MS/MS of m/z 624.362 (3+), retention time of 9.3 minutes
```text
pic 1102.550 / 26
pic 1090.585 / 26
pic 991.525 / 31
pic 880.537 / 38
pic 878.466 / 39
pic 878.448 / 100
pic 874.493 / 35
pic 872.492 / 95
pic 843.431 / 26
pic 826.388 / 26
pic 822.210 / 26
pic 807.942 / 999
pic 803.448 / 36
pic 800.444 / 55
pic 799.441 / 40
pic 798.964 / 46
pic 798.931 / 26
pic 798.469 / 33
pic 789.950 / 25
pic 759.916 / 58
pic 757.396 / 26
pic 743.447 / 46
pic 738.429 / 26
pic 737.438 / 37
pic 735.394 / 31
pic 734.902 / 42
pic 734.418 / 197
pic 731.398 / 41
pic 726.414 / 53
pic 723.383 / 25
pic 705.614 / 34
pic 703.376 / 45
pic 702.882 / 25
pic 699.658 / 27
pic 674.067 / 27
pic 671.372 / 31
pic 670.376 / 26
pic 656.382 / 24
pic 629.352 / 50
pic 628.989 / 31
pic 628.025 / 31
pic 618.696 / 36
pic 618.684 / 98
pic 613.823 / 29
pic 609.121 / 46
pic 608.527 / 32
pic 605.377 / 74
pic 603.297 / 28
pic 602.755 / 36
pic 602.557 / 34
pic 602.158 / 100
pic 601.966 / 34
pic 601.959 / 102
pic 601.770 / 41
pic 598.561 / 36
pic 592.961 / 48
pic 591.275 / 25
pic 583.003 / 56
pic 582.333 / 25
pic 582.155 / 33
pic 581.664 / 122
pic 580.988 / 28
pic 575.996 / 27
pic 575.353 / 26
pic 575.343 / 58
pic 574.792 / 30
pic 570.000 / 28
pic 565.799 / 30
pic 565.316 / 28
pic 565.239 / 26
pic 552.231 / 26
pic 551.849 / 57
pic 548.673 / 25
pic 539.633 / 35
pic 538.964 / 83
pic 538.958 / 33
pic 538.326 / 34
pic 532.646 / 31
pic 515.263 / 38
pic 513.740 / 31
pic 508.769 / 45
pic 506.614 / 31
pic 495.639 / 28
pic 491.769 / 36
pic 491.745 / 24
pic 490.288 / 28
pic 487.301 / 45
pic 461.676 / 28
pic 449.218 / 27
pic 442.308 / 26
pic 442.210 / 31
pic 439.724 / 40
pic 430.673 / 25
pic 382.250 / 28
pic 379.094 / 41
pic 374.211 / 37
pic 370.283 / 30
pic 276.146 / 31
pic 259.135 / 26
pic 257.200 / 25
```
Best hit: KKPLYLHLHQSLHKE (confidence 90%)
Formula: C87H139N25O21 | Theoretical neutral mass: 1870.0577 Da | Share of listed intensity explained: 36% | Bond coverage: 7 of 14 | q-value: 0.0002 | Protein match: Axin interactor, dorsalization-associated protein (Aida, Q8C4Q6) | Measured neutral mass: 1870.064 Da | Residues whose order the peaks leave open: Y5-H7, H9-H13, K14-E15
Marked peaks:
- b(2), 257.200
- y(7)^2+, 439.724
- y(12)^3+, 506.614
- y(13)^3+, 538.964
- y(14)^3+, 581.664
- prec-NH3^3+, 618.684
- y(11)^2+, 702.882
- y(6)-H2O, 723.383
- internal PLYLHL, 737.438
- b(13)-NH3^2+, 789.950
- b(13)^2+, 798.469
- y(13)-H2O^2+, 798.931
- b(13)^2+ M+1, 798.964
- y(13)-NH3^2+, 799.441
- y(13)^2+, 807.942
- y(7), 878.448
- b(7), 880.537
- y(8), 991.525

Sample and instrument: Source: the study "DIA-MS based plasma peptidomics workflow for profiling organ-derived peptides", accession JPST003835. The sample originates from Mus musculus. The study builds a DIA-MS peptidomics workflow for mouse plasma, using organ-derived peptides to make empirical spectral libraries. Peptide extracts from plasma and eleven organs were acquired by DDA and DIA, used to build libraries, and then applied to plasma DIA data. Conditions of this sample: material: liver; extract: endogenous peptide extract. No protease digestion was performed before the peptides were measured. The measurements were made on timsTOF HT.